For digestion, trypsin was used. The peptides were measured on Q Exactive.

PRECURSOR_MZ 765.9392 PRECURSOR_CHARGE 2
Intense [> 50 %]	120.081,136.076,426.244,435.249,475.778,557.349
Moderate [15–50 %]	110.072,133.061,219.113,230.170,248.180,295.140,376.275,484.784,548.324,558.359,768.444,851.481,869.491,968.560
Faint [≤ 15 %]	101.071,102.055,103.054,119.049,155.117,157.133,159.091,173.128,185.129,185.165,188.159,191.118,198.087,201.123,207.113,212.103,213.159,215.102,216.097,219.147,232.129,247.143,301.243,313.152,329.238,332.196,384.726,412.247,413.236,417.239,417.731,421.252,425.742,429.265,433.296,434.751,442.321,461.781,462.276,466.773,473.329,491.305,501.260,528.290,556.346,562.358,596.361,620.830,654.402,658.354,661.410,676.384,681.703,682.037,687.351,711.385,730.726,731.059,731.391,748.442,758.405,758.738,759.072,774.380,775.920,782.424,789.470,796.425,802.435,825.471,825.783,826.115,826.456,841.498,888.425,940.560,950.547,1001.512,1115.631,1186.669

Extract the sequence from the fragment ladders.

With m/z 765.9392 and charge 2+, the precursor has a neutral mass of 1529.864 Da.

b series, reading in from the N-terminus, initial value a proton (1.007):
b1 329.238: +328.231 = V with the terminal +229.16
b2 442.321: +113.083 = L/I
b3 557.349: +115.028 = D
b4 654.402: +97.053 = P
b5 768.444: +114.042 = N
b6 869.491: +101.047 = T
b7 968.560: +99.069 = V
b8 1115.631: +147.071 = F
b9 1186.669: +71.038 = A
Gap from the last b ion to MH+ - H2O: 326.19 = a stretch that the mass alone does not identify

These singly charged ions give only part of the sequence: [TMT6plex]-VLDPNTVFA[326.19]. Mass does not tell L from I, so L stands for either.

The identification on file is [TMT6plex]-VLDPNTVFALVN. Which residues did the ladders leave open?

326.19 = LVN (calculated 326.195)
Whole peptide: calculated 1529.866 Da, measured 1529.864.

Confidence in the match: high, 99%
What each peak is:
120.081 F immonium
133.061 y1
215.102 y2-NH3
230.170 whole tag
232.129 y2
295.140 int PNT-H2O
301.243 a1
313.152 int PNT
329.238 b1
332.196 int FAL
442.321 b2
557.349 b3
654.402 b4
768.444 b5
841.498 a6
851.481 b6-H2O
869.491 b6
940.560 a7
950.547 b7-H2O
968.560 b7
1115.631 b8
1186.669 b9